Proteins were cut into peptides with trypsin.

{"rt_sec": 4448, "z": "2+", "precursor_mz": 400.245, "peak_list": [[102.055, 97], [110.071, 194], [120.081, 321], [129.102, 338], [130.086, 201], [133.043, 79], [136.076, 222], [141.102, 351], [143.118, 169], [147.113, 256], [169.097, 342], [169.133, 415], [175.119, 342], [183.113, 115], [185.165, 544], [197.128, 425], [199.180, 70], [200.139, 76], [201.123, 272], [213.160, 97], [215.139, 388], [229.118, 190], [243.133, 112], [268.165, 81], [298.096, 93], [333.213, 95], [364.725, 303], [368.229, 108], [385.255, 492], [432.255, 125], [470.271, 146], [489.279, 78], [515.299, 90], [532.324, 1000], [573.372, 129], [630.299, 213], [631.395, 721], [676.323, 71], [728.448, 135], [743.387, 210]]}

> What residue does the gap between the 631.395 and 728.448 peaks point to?
The spacing comes out at 97.053. That corresponds to proline (P), residue mass 97.053.

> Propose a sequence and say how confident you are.
APVFPIR (98%)

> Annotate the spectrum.
  120.081 immonium F
  141.102 a2
  169.097 b2
  169.133 PV-CO internal
  175.119 y1
  197.128 PV internal
  268.165 b3
  364.725 y6++
  368.229 y3-NH3
  385.255 y3
  515.299 y4-NH3
  532.324 y4
  631.395 y5
  728.448 y6
Likely co-fragmented peptide: LVELLC[Carbamidomethyl]HSVK [z=3] - y1 147.113, b2 213.160, y3 333.213, y4 470.271, y5 630.299, y6 743.387